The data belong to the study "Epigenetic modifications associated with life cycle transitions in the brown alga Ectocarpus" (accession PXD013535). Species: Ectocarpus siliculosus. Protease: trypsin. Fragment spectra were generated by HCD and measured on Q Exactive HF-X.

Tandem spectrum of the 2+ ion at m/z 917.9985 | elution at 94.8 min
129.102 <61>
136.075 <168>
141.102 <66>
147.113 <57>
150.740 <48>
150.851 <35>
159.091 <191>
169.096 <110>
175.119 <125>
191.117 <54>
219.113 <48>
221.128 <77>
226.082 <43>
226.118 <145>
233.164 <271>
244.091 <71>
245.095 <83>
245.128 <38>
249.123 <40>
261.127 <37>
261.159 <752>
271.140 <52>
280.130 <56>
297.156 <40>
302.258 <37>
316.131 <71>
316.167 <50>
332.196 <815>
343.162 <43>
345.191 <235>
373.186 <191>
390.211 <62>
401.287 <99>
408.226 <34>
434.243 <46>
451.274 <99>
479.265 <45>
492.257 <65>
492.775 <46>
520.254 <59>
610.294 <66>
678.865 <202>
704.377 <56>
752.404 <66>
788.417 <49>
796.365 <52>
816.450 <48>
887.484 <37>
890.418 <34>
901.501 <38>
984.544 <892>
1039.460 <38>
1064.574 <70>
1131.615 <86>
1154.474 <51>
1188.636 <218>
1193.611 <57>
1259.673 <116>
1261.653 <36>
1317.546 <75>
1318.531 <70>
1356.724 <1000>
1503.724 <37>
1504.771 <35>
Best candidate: FLAFPAGFPATAQDLIR
Match probability: 0.99
Could also be: n/a
Mods: none
Molecular formula: C88H131N21O22
Theoretical neutral mass: 1833.9778 Da
Explained intensity: 70%
Backbone bonds with an ion: 11 of 16
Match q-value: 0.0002
Source protein: cGMP-dependent protein kinase (Esi_0090_0003, D8LTW0)
Position in protein: 311-327
Order not shown by the fragments: F1-L2, T11-D14
Fragment matches:
y13 1356.72
y9 984.54
b3 332.20
b2 261.16
a2 233.16
y11 1188.64
y13++ 678.87
FPAG internal 373.19
PAG internal 226.12
y1 175.12
y12 1259.67
PA internal 169.10
y3 401.29
y10 1131.62
QD internal 244.09
PA-CO internal 141.10
y14++ 752.40
b7 704.38
AF-CO internal 191.12
AFP internal 316.17
y7 816.45
AF internal 219.11
y9++ 492.78
b4 479.27
FP internal 245.13
y8 887.48